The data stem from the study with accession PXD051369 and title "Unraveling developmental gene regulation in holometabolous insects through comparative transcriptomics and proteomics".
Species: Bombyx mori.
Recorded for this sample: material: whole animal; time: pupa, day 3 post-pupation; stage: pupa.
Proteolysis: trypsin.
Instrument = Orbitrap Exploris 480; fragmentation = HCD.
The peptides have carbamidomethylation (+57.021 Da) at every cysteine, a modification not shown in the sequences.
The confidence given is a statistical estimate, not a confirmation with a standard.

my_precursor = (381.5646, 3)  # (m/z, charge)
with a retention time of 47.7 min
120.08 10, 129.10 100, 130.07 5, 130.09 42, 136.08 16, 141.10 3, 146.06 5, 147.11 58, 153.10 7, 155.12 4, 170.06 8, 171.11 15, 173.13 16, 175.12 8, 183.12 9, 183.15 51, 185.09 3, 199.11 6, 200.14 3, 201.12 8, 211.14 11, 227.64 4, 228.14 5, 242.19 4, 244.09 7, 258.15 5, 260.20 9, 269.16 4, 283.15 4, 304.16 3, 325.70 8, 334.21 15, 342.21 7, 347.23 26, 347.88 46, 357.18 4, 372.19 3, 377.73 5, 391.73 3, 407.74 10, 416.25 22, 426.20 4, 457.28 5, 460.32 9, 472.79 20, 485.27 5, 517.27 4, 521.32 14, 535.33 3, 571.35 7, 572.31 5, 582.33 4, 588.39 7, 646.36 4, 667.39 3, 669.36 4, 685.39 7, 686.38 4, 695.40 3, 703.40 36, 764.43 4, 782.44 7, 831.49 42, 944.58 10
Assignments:
y1-H2O 129.10
y1-NH3 130.09
y1 147.11
a2 171.11
int IS-CO 173.13
int IS-H2O 183.12
int PI-CO 183.15
b2 199.11
int IS 201.12
int PI 211.14
y2-H2O 242.19
int DQ 244.09
y2 260.20
b5-H2O^2 269.16
y3 347.23
y9^3 347.88
int DQI 357.18
int KDQ 372.19
y7-NH3^2 407.74
y7^2 416.25
y4 460.32
y8^2 472.79
int IKDQ 485.27
y9^2 521.32
y5-NH3 571.35
int PIKDQ 582.33
y6-H2O 685.39
y6 703.40
y7 831.49
y8 944.58
Matches:
* TPIKDQISIK (confidence 0.99)
PTMs: none | Precursor error: +1.1 ppm | Bonds covered: 8 of 9 | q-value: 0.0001 | Protein match: KETTIN (Bmkettin, Q8T103) | Organism: Bombyx mori | Observed mass: 1141.672 Da | Order taken from the database: D5-Q6